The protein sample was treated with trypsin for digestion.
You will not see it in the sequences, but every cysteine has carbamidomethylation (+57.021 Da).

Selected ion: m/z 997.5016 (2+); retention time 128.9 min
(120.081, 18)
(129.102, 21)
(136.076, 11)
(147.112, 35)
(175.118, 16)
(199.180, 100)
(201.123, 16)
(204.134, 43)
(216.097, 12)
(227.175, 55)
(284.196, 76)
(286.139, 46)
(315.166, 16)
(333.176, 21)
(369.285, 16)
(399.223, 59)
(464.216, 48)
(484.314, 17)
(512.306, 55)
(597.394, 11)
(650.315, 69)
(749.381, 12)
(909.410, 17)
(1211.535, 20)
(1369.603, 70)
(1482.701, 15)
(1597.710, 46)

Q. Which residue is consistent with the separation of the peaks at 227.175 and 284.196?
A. The match is glycine (G): gap 57.021, residue mass 57.021.

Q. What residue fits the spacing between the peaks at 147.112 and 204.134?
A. Gap of 57.022 observed, consistent with residue mass 57.021 for glycine (G).

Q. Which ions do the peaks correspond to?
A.
129.102 y1-H2O
147.112 y1
199.180 a2
204.134 y2
216.097 internal-TN
227.175 b2
284.196 b3
286.139 internal-GID
315.166 y3-H2O
333.176 y3
399.223 internal-IGID
484.314 a5
512.306 b5
650.315 y6
749.381 y7
909.410 y8
1211.535 y11
1369.603 y13
1597.710 y15

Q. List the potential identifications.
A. IIGIDLGTTNSCVAVM(ox)EGK
Estimated confidence: 0.99
Alternatives: none in contention

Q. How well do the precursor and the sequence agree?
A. The deviation from the calculated m/z of 997.5003 is +1.3 ppm.

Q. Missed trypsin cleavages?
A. No missed cleavages.

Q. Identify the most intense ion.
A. m/z 199.180 is labelled a2, which refers to the first 2 residues (II), charge 1+, minus CO.